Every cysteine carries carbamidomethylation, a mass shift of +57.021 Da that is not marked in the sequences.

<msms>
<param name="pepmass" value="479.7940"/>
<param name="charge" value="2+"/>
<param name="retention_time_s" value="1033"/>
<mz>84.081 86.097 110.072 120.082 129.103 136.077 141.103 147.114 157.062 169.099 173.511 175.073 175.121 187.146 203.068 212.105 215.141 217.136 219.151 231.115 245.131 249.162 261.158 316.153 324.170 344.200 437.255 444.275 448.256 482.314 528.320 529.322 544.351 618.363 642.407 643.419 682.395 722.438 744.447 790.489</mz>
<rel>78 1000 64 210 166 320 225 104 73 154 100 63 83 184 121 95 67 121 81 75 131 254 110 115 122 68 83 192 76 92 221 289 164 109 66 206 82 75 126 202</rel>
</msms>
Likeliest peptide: APFVVALNK
Confidence in the match: 99%
Next best: -
Modifications: none
Calculated monoisotopic mass: 957.5648 Da
Error: +9.1 ppm
Matched intensity: 51%
Cleavages seen: 6 of 8
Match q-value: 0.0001
From protein: Eukaryotic translation initiation factor 5B (FUN12, P39730)
Position in protein: 523-531
Assignments:
147.114,y1
261.158,y2
544.351,y5
643.419,y6
790.489,y7
444.275,y8++
169.099,b2
129.103,y1-H2O
141.103,a2
217.136,int. PF-CO
245.131,int. PF
344.200,int. PFV
84.081,immonium K-NH3
86.097,immonium L/I
120.082,immonium F

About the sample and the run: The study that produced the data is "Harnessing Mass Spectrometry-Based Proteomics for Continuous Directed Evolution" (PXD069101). organism=Saccharomyces cerevisiae. Experimental condition: method: nano C18 LC, Orbitrap Fusion DDA, label-free. Protein digestion was performed with trypsin. Fragmentation: HCD.